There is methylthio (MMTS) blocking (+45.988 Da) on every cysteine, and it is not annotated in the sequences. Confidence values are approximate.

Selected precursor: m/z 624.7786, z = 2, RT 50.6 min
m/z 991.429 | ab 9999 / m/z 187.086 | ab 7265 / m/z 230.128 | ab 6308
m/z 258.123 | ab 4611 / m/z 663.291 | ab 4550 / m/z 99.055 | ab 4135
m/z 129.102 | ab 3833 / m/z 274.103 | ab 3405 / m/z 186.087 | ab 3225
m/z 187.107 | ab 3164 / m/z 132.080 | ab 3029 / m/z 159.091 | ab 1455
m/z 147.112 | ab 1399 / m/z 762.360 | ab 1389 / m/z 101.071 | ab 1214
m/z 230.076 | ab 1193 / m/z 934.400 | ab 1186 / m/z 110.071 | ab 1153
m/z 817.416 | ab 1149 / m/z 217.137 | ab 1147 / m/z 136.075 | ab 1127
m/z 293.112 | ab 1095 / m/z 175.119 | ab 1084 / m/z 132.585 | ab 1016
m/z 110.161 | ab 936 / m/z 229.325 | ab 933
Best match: AWGGDVGNDETK
Reliability: 90%
Matched intensity: 51%
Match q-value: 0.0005
Protein: Homoserine O-acetyltransferase (MET2, P08465)
Residues the ladder does not order: A1-W2, G4-D5, G7-T11
Fragment matches:
  147.112 y1
  663.291 y6
  762.360 y7
  934.400 y9
  991.429 y10
  258.123 b2
  129.102 y1-H2O
  230.128 a2
  230.076 internal ND
  159.091 W immonium

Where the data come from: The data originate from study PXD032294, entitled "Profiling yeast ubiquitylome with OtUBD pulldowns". Taxonomy: Saccharomyces cerevisiae. The study tests an affinity resin built from a high-affinity ubiquitin-binding domain (OtUBD) for enriching ubiquitylated proteins from budding yeast lysates. One experiment compares OtUBD resin with a control resin under native and denaturing lysis. A second compares OtUBD-enriched ubiquitylomes of wild-type yeast with E3 ligase deletion strains (bre1Δ, pib1Δ) by label-free quantitation. The sample: material: whole cell lysate, affinity pulldown eluate; medium: YPD; time: mid-exponential phase. Protease used: trypsin. The instrument used was Q Exactive.